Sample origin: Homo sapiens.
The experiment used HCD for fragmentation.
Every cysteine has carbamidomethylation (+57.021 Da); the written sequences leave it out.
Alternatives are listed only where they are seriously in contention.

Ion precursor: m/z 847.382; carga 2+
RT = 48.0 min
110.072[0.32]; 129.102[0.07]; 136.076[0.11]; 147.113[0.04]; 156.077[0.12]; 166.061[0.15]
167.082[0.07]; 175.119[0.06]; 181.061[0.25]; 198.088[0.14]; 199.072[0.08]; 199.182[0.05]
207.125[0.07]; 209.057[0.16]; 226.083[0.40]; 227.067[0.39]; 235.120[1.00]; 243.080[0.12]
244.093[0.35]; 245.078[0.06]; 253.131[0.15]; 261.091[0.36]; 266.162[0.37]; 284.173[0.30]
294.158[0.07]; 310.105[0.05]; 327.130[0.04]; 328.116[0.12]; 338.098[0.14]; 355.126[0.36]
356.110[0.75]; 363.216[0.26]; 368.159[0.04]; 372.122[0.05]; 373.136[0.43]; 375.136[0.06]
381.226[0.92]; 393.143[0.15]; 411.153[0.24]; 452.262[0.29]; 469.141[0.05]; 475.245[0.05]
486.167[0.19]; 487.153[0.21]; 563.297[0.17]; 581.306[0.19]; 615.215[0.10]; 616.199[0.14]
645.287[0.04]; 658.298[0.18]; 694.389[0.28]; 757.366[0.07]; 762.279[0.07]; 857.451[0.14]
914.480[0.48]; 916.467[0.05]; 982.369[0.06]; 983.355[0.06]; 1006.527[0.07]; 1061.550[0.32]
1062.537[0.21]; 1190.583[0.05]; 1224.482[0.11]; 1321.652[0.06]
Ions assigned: y1 at 147.113, y2 at 284.173, y3 at 381.226, y4 at 452.262, y5 at 581.306, y6 at 694.389, y7 at 857.451, y8 at 914.480, y9 at 1061.550, y10 at 1190.583, b2 at 244.093, b3 at 373.136, y1-H2O at 129.102, y2-H2O at 266.162, y3-H2O at 363.216, y5-H2O at 563.297, b2-H2O at 226.083, b2-NH3 at 227.067, b3-H2O at 355.126, b3-NH3 at 356.110, b4-H2O at 486.167, b4-NH3 at 487.153, b5-H2O at 615.215, b5-NH3 at 616.199, b6-H2O at 762.279, b8-H2O at 982.369, b8-NH3 at 983.355, b10-H2O at 1224.482, internal-PH-CO at 207.125, internal-PH at 235.120, internal-EM-H2O at 243.080, internal-DE at 245.078, internal-EM at 261.091, internal-FGY at 368.159, immonium H at 110.072, immonium Y at 136.076
Best match: QDEMEFGYIEAPHK [0.99]
Monoisotopic mass: 1692.7454 Da | Bonds covered: 12 of 13 | Protein match: Protein-arginine deiminase type-1 (PADI1, Q9ULC6) | Species: Homo sapiens | Measured neutral mass: 1692.749 Da